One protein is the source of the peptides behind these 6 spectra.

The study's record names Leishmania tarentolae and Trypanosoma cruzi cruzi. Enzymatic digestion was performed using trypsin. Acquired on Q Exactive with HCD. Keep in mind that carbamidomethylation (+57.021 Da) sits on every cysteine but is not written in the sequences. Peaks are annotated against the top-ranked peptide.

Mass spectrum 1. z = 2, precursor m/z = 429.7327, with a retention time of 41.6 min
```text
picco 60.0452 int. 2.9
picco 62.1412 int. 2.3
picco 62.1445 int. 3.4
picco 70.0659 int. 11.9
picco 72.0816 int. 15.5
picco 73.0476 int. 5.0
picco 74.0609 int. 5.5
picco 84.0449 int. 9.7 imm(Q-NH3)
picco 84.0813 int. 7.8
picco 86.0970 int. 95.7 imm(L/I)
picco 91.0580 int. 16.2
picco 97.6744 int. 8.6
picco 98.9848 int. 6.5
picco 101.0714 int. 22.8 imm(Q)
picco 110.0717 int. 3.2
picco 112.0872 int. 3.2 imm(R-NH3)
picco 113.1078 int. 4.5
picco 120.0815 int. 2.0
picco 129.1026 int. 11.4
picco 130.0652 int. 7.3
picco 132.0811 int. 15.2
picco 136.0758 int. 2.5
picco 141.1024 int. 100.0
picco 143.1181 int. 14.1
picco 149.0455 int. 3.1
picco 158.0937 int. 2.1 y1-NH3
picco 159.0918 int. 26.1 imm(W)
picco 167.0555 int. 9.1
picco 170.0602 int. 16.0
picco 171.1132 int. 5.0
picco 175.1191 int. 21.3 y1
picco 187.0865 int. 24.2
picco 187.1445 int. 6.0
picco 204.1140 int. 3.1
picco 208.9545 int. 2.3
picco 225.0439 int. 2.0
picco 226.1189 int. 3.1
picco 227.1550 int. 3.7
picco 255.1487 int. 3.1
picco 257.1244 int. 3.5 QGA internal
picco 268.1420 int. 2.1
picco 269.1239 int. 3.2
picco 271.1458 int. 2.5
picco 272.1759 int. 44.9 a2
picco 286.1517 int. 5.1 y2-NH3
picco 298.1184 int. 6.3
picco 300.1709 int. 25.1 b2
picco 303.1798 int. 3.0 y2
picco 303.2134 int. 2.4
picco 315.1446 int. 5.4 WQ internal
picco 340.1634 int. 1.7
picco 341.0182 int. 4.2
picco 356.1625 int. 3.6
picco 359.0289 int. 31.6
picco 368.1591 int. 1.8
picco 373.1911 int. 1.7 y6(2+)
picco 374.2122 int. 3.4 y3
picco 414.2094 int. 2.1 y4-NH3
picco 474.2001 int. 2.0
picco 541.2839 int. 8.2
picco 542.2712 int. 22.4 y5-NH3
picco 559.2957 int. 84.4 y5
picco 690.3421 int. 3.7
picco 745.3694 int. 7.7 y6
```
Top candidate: LWQGAQR
Conf.: 0.99
Close rivals: none found

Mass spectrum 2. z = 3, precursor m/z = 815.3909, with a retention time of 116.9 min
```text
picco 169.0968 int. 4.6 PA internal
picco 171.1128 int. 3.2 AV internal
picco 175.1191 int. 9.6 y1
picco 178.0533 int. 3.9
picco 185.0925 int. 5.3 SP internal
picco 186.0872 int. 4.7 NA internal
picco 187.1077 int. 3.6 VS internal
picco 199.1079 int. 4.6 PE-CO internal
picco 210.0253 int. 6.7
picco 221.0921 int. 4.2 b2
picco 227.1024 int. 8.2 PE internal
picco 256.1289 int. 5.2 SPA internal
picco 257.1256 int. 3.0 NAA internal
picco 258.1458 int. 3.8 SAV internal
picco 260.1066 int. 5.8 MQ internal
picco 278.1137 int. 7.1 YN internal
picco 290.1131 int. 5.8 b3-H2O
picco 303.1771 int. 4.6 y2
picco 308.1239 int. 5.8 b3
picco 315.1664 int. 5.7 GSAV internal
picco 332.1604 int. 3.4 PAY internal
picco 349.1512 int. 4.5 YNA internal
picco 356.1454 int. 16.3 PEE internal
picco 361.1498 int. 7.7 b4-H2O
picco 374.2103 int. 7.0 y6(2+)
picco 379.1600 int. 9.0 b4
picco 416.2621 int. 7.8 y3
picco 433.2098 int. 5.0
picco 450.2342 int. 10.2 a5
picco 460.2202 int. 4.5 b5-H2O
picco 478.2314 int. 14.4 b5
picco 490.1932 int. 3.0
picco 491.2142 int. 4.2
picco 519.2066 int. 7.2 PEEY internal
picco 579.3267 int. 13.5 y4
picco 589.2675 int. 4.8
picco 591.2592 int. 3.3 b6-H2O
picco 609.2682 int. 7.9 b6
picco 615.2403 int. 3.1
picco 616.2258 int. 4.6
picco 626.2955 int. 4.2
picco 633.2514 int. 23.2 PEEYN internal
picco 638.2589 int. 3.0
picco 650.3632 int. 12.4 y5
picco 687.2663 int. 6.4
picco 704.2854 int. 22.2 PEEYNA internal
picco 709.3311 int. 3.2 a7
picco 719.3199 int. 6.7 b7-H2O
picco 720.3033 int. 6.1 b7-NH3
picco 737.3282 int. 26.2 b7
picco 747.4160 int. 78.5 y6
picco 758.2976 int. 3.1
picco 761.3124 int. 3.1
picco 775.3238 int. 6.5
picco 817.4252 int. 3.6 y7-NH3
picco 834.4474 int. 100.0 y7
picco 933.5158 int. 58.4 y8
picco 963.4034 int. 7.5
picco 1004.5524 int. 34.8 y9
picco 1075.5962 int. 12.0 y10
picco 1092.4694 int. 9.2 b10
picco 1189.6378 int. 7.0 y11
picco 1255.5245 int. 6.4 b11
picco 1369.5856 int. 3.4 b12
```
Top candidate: YGSAVMQPEEYNAAVSPAYLQR
Conf.: 0.99
Close rivals: none found

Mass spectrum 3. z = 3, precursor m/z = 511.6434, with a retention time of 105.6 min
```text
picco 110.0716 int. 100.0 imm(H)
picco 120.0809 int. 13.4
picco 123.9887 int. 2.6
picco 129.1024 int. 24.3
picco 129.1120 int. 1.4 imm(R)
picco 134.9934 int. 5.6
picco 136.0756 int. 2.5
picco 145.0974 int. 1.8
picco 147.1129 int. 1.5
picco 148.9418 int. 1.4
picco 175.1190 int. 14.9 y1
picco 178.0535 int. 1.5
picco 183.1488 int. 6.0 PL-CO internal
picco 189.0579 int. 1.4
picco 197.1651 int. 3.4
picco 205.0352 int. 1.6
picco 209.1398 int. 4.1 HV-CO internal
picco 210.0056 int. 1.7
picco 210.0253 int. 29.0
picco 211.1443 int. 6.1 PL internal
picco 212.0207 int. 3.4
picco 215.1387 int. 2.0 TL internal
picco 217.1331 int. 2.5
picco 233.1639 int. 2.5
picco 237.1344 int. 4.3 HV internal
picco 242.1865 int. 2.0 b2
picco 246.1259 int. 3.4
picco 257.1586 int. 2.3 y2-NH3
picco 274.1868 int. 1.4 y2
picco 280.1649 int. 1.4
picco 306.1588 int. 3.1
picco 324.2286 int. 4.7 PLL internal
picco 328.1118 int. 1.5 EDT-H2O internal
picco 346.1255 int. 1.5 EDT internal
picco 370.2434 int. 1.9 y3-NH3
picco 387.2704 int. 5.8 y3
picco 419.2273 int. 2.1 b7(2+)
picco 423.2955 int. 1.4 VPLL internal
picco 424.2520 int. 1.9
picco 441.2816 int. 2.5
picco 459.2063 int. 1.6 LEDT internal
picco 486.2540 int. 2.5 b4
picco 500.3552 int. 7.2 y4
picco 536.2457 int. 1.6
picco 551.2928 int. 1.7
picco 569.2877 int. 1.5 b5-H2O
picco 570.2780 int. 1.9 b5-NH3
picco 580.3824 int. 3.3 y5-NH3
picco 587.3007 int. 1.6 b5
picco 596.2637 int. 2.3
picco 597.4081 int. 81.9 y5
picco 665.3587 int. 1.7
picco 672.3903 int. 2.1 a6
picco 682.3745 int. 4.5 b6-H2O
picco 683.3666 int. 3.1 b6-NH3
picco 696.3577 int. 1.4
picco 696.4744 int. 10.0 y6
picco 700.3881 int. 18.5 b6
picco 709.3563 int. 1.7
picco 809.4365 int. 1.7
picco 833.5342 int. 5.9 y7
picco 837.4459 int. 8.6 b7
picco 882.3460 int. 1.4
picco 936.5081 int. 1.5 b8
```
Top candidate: KLEDTLHVPLLVR
Conf.: 0.99
Close rivals: none found

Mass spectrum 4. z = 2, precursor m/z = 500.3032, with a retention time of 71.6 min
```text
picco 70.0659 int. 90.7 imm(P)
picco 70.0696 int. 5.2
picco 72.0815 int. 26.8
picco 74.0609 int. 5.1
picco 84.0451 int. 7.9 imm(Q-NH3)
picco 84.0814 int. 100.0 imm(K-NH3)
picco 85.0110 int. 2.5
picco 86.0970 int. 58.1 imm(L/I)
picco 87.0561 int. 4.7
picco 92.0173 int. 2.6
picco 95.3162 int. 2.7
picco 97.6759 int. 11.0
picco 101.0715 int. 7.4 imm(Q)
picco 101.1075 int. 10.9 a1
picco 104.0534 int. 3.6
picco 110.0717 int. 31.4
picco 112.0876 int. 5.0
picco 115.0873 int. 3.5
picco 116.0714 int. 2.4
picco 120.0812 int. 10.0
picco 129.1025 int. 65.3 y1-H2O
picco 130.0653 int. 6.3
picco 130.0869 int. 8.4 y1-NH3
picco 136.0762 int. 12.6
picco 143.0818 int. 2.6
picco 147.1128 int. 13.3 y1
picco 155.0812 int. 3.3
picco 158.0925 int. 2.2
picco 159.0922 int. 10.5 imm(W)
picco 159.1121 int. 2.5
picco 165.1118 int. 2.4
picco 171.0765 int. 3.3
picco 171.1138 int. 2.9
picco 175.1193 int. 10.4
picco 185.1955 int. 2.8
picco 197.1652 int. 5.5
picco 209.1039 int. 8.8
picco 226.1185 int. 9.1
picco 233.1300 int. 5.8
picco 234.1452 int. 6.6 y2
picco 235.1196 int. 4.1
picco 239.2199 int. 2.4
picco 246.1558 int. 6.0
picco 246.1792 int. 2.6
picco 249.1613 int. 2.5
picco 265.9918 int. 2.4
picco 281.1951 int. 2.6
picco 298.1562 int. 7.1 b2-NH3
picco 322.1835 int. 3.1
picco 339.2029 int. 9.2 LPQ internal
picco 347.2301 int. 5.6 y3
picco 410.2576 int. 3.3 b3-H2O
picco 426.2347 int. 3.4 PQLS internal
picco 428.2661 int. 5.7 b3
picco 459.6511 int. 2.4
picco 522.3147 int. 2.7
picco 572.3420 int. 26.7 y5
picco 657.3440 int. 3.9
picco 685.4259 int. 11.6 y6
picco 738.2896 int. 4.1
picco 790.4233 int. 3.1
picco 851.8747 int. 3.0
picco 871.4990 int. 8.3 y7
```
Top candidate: KWLPQLSK
Conf.: 0.99
Close rivals: none found

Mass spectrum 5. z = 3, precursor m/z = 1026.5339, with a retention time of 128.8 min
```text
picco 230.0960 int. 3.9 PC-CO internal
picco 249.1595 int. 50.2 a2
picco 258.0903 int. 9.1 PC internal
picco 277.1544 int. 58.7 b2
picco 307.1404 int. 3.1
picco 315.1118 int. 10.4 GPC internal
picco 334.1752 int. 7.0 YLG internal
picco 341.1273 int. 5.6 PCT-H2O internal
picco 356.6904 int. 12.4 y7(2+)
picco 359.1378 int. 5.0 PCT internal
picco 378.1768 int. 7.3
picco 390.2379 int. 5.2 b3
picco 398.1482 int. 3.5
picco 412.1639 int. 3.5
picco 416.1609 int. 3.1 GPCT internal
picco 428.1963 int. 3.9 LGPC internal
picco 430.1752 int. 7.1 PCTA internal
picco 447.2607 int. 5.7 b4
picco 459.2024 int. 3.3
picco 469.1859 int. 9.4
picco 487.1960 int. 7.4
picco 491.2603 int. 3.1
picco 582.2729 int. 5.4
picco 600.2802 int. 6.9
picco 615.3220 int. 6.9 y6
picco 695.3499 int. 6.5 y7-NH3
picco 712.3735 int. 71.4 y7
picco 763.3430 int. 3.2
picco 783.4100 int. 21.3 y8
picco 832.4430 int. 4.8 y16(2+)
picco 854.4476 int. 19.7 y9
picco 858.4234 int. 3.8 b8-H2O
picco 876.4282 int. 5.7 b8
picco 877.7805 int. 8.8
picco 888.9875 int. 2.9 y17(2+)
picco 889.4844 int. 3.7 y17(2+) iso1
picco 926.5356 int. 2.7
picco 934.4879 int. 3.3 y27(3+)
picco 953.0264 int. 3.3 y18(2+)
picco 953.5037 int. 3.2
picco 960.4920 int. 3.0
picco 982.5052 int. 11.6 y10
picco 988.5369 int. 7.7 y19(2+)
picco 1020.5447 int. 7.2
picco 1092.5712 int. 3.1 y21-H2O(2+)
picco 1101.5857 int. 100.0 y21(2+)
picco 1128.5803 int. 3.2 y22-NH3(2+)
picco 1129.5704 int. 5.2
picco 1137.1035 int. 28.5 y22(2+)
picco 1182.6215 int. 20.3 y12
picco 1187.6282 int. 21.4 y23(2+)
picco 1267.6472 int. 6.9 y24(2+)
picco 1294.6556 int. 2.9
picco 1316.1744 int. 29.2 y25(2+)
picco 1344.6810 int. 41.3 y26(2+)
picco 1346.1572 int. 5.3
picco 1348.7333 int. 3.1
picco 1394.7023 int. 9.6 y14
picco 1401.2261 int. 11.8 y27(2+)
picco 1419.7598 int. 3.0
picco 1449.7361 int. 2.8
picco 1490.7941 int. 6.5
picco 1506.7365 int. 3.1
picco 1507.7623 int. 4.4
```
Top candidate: LYLGPCTAPEAQLRLPDSLQAAPPSANAR
Conf.: 0.99
Close rivals: none found

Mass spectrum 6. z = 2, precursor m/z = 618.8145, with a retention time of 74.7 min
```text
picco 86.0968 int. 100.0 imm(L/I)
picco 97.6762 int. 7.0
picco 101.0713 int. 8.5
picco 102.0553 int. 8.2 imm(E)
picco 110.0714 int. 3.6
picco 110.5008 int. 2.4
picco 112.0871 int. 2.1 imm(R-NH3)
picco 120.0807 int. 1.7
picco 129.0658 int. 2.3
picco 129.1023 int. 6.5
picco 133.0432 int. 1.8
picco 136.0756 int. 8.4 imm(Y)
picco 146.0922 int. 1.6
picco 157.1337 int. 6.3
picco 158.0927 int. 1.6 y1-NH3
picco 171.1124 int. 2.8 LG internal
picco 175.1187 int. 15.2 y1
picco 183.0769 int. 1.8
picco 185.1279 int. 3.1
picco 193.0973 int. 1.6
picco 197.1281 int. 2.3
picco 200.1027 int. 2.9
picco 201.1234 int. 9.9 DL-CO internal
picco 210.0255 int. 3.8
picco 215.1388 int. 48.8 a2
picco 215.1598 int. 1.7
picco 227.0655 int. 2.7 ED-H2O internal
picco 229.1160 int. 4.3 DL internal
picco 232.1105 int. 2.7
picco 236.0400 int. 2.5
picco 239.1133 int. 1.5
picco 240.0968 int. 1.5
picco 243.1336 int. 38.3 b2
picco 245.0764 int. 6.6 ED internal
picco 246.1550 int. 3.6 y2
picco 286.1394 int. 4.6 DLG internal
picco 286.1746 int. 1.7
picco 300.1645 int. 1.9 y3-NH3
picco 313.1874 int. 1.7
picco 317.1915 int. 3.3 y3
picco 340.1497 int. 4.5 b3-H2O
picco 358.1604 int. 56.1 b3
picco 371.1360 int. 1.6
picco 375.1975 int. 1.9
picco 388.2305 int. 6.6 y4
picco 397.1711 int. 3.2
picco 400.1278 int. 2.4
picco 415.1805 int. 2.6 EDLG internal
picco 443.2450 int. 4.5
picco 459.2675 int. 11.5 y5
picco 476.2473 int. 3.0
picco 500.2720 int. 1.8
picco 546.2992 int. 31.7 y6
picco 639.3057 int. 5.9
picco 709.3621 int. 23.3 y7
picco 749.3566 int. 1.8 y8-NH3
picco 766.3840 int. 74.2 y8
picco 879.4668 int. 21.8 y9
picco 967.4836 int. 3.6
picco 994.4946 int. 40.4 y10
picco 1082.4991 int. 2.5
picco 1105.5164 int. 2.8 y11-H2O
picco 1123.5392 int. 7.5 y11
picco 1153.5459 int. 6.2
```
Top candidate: LEDLGYSAAAAR
Conf.: 0.99
Close rivals: none found

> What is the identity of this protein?
DNA photolyase, putative (LtaPh_0903600, A0A640K9A1, Leishmania tarentolae).

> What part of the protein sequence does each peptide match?
LYLGPCTAPEAQLRLPDSLQAAPPSANAR (341-369), KLEDTLHVPLLVR (453-465), LEDLGYSAAAAR (671-682), KWLPQLSK (929-936), LWQGAQR (970-976), YGSAVMQPEEYNAAVSPAYLQR (1003-1024).

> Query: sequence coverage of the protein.
The covered part amounts to 91 of 1078 residues (8%).